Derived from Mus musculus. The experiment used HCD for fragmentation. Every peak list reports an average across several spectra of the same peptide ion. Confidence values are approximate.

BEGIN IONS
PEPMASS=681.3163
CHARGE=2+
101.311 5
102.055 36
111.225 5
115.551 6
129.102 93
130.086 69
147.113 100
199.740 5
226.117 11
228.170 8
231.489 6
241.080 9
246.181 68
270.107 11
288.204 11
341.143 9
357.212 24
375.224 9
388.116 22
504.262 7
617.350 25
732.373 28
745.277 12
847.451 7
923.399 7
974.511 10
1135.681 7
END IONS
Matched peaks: 102.055 -> immonium E; 129.102 -> y1-H2O; 130.086 -> y1-NH3; 147.113 -> y1; 228.170 -> y2-H2O; 241.080 -> b2; 246.181 -> y2; 357.212 -> y3-H2O; 375.224 -> y3; 388.116 -> b3; 504.262 -> y4; 617.350 -> y5; 732.373 -> y6; 745.277 -> b6; 923.399 -> b8-CH4SO; 974.511 -> y8
Possible sequences: {"Q[Gln->pyro-Glu]EM[Oxidation]NKDLEEVK": "confident, 99%"}
Monoisotopic mass: 1360.6180 Da | Protein: Apolipoprotein A-I (Apoa1, Q00623) | Protein positions: 107-117 | Organism: Mus musculus | Order not shown by the fragments: Q1-E2, N4-K5